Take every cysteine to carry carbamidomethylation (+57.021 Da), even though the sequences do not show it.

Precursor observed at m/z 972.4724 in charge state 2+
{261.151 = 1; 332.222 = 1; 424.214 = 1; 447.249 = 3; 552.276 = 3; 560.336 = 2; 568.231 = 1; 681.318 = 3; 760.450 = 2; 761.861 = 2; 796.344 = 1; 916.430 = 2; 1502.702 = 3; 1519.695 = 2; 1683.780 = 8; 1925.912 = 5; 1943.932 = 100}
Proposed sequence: IFYQEDCN[Deamidated]LSLLDGKK
Match confidence: about even
Also possible: IFYQEDCNLSLLDGKK with an M+1 precursor (less likely)
The 1 Da shift has two readings: isotope or deamidation.
What each peak is (best match):
mz,ion
332.222,y3
447.249,y4
560.336,y5
760.450,y7
1683.780,y14
424.214,b3
552.276,b4
681.318,b5
796.344,b6
1502.702,y13-H2O
1943.932,precursor

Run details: The digestion used trypsin.